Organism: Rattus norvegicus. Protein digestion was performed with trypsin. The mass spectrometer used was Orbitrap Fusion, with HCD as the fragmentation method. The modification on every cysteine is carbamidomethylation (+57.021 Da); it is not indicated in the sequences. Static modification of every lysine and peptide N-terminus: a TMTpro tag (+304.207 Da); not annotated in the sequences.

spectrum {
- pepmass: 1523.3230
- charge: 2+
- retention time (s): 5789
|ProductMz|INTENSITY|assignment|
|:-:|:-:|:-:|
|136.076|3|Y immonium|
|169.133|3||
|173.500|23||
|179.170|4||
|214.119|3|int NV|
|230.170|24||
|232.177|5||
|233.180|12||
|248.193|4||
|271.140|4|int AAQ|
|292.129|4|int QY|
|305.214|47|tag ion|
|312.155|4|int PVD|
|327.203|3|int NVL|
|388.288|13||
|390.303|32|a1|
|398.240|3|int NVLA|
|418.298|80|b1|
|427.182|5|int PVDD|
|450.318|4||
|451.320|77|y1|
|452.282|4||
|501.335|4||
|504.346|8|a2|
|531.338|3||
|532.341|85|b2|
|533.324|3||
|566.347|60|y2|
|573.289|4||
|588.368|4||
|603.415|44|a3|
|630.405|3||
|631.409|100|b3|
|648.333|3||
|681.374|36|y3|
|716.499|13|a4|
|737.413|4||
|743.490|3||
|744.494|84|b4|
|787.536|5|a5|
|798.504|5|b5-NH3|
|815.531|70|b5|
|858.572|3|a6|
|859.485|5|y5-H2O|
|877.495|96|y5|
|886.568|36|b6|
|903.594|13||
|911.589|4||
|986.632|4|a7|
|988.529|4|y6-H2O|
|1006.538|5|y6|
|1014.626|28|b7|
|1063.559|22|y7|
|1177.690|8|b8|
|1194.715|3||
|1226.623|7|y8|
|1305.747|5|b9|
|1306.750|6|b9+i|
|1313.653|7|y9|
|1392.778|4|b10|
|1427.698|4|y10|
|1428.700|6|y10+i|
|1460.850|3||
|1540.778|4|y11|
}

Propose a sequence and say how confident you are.
- INVLAAQYQSLLNSYGEPVDDK (prob. 99%)

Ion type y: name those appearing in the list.
y1, y2, y3, y5, y6, y7, y8, y9, y10 and y11.

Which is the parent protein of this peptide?
Dynamin-1-like protein (Dnm1l, O35303), residues 321 to 342.

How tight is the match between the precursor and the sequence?
theoretical_mz=1523.3231; error=0.0 ppm.